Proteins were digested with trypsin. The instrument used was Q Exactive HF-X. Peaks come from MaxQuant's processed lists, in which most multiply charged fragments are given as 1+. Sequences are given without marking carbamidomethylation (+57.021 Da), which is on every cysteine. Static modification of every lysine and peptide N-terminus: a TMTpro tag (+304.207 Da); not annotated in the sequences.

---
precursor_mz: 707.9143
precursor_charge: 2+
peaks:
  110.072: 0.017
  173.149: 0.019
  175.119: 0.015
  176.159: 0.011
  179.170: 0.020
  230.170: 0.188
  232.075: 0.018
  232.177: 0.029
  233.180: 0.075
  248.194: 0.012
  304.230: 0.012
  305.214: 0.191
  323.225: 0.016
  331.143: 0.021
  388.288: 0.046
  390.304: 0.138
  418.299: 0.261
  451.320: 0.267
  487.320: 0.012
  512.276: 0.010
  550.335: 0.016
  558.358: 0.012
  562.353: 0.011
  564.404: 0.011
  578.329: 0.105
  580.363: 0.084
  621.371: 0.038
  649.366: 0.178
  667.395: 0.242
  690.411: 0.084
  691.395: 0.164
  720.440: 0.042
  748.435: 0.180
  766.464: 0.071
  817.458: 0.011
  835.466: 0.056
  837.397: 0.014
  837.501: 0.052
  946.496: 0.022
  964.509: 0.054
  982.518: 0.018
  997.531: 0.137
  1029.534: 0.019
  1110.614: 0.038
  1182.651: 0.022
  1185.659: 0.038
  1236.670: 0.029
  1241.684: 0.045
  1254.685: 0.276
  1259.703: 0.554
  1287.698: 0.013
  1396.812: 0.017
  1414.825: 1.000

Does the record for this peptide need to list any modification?
None to report.

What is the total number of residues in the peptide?
7 residues long.

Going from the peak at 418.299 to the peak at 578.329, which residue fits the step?
Subtraction gives 160.030, which matches the residue mass of cysteine (C) with carbamidomethylation (160.031).

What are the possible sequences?
ICAVSEK
Estimated confidence: high

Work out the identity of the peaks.
- 305.214: tag ion
- 331.143: int CAV
- 390.304: a1
- 418.299: b1
- 451.320: y1
- 550.335: a2
- 562.353: y2-H2O
- 578.329: b2
- 580.363: y2
- 621.371: a3
- 649.366: b3
- 667.395: y3
- 720.440: a4
- 748.435: b4
- 766.464: y4
- 817.458: b5-H2O
- 835.466: b5
- 837.501: y5
- 946.496: b6-H2O
- 964.509: b6
- 997.531: y6
- 1414.825: parent

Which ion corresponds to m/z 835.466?
That's b5 at m/z 835.466, in other words the first 5 residues (ICAVS), charge 1+.

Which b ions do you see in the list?
b1, b2, b3, b4, b5 and b6.

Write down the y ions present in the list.
y1, y2, y3, y4, y5 and y6.